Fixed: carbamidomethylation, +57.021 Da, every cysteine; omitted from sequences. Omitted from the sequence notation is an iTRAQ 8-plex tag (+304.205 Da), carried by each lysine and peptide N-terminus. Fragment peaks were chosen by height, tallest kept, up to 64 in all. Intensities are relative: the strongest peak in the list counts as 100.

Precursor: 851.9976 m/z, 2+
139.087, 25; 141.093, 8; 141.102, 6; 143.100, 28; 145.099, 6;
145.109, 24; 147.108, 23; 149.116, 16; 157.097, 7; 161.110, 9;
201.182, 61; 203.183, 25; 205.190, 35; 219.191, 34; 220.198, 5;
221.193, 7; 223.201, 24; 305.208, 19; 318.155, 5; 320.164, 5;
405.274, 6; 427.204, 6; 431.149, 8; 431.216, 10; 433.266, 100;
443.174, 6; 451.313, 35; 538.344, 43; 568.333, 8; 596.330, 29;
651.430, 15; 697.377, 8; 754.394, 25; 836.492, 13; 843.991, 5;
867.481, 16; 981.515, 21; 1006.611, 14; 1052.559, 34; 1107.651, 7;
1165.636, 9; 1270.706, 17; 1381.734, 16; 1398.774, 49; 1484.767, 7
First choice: QYTGINAISK
Estimated confidence: confident
Mods: only the fixed ones
Molecular formula: C62[13C]14H127N19[15N]2O22
Bonds covered: 9 of 9
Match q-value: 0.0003
Precursor neutral mass: 1701.981 Da
Matched peaks:
mz,ion
433.266,b1
538.344,y2
451.313,y1
1052.559,b7
596.330,b2
754.394,b4
981.515,b6
305.208,intact tag
1270.706,y9
867.481,b5
651.430,y3
1006.611,y7
836.492,y5
1165.636,b8
697.377,b3
568.333,a2
1107.651,y8
405.274,a1

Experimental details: The digesting enzyme was trypsin. The instrument in this experiment was Q Exactive.